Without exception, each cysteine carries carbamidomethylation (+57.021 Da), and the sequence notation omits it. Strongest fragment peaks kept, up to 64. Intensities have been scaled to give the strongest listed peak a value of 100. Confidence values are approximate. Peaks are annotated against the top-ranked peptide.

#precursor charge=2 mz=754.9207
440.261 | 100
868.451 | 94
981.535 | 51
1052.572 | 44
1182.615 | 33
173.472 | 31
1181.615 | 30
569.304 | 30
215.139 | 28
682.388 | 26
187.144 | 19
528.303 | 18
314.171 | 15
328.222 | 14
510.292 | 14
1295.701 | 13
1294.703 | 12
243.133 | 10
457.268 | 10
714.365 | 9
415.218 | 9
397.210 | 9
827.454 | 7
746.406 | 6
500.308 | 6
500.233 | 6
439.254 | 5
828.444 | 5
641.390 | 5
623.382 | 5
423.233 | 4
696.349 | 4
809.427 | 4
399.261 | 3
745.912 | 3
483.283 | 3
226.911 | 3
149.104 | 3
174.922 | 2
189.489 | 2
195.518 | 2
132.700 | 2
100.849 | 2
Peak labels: 440.26 [y4]; 569.30 [y5]; 682.39 [y6]; 868.45 [y8]; 981.54 [y9]; 1052.57 [y10]; 1181.62 [y11]; 1294.70 [y12]; 215.14 [b2]; 328.22 [b3]; 457.27 [b4]; 528.30 [b5]; 641.39 [b6]; 827.45 [b8]; 423.23 [y4-NH3]; 439.25 [b4-H2O]; 510.29 [b5-H2O]; 623.38 [b6-H2O]; 187.14 [a2]; 500.31 [a5]; 745.91 [precursor-H2O 2+]; 746.41 [precursor-NH3 2+]; 243.13 [int(LE)]; 314.17 [int(LEA)]; 1182.62 [y11 M+1]; 1295.70 [y12 M+1]
Candidate peptides:
- TLLEAIDAIEPPAR (0.99)
PTMs: none | Molecular formula: C67H113N17O22 | Monoisotopic mass: 1507.8246 Da | Cleavages seen: 8 of 13 | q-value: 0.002

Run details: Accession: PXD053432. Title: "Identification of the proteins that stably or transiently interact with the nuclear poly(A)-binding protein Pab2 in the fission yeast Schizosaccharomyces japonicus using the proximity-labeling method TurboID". The sample was sourced from Schizosaccharomyces japonicus. Sample details: material: vegetative cells; genotype: Pab2-TurboID fusion; treatment: bait: Pab2-TurboID proximity labeling; extract: streptavidin enrichment of biotinylated proteins. Enzyme used for proteolysis: trypsin. Spectra from Orbitrap Fusion, fragmentation method HCD.